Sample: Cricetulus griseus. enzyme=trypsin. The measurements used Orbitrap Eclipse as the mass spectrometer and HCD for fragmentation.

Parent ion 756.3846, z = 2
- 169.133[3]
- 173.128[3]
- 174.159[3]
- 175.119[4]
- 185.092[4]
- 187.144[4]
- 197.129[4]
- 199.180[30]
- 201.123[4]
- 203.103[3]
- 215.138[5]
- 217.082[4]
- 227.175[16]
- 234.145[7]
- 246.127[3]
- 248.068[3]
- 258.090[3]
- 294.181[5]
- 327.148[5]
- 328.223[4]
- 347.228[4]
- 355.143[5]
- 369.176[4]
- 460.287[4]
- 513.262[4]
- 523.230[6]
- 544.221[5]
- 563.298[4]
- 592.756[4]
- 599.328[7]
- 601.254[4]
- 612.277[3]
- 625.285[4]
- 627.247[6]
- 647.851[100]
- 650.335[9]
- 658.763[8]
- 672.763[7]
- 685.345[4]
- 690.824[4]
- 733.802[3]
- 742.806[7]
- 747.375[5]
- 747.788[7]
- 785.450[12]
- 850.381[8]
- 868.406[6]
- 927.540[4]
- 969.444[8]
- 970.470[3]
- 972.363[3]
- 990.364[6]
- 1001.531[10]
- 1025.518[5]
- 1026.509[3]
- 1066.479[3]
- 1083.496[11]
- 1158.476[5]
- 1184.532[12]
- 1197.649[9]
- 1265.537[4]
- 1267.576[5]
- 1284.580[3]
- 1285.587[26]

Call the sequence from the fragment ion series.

Precursor record: m/z 756.3846 | charge 2+ | neutral mass 1510.755 Da.

The y series is read from the C-terminus and starts from water plus a proton (19.018):
y2 234.145: +215.127 = a gap that may be K + S (this step gives no order)
y3 347.228: +113.083 = L/I
y5 563.298: +216.070 = a gap that may be D + T, or E + S (this step gives no order)
y6 650.335: +87.037 = S
y(n) 868.406: +218.071 = a gap that may be A + M(+15.99), or M + S (this step gives no order)
y(n) 969.444: +101.038 = T
y(n) 1083.496: +114.052 = N
y(n) 1184.532: +101.036 = T
y(n) 1285.587: +101.055 = T
Gap from the last y ion to MH+: 226.17 = perhaps L/I + L/I

b series, reading in from the N-terminus, initial value a proton (1.007):
b2 227.175: +226.168 = perhaps L/I + L/I
b3 328.223: +101.048 = T

Putting the steps together: [226.168]TTNT[218.071]S[216.070]L[215.127]. This is not a full sequence. Read L as L or I.

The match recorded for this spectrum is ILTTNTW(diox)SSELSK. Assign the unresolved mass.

226.168 = IL (calculated 226.168)
218.071 = W(diox) (calculated 218.069)
216.070 = SE (calculated 216.075)
215.127 = SK (calculated 215.127)
Calculated mass 1510.752 Da; observed 1510.755 Da.

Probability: 0.90
Assigned peaks: {"199.180": "a_2", "227.175": "b_2", "234.145": "y_2", "328.223": "b_3", "347.228": "y_3", "563.298": "y_5", "650.335": "y_6", "690.824": "y_12-H2O++", "747.375": "precursor-H2O++", "850.381": "y_7-H2O", "868.406": "y_7", "969.444": "y_8", "1066.479": "y_9-NH3", "1083.496": "y_9", "1184.532": "y_10", "1267.576": "y_11-H2O", "1285.587": "y_11"}